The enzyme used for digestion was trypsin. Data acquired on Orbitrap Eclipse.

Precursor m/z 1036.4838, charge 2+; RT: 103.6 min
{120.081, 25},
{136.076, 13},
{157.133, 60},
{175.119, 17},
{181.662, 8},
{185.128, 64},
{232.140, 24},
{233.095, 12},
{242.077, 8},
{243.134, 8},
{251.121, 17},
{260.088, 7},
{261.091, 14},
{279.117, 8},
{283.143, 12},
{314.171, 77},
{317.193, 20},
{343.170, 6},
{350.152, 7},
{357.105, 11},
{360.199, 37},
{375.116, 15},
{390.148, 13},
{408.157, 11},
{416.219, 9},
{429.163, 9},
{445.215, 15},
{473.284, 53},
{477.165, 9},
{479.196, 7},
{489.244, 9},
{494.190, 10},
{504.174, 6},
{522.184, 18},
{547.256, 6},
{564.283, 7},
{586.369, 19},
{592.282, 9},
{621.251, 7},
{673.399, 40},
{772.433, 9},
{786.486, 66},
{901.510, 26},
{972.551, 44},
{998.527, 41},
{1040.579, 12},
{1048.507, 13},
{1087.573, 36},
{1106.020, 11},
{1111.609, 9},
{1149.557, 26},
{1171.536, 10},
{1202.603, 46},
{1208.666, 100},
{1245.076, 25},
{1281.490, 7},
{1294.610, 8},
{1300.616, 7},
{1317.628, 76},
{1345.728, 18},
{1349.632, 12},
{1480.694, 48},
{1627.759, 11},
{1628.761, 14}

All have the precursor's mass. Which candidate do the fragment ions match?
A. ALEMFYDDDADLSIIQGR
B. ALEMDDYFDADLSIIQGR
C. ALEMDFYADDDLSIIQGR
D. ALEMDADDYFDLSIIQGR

The answer is A.

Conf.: very strong, 99%
Interpreted peaks:
y1+ 175.119
y2+ 232.140
y3+ 360.199
y4+ 473.284
y5+ 586.369
y6+ 673.399
y7+ 786.486
y8+ 901.510
y9+ 972.551
y10+ 1087.573
y11+ 1202.603
y12+ 1317.628
y13+ 1480.694
y14+ 1627.759
b2+ 185.128
b3+ 314.171
b4+ 445.215
b5+ 592.282
y3-NH3+ 343.170
a2+ 157.133
a5+ 564.283
int EM-CO 233.095
int LE 243.134
int MF-CO 251.121
int EM 261.091
int MF 279.117
int EMF-H2O 390.148
int EMF 408.157
immonium F 120.081
immonium Y 136.076
y14+ iso1 1628.761
Probable second peptide in the scan: DGSDFVFMDSQDYEQHPLPEALVGDAAR (3+), giving b3+ 260.088, y3+ 317.193, b4+ 375.116, y5+ 489.244, b5+ 522.184, b6+ 621.251, y8+ 772.433, y10+ 998.527, y11+ 1111.609, y12+ 1208.666, y13+ 1345.728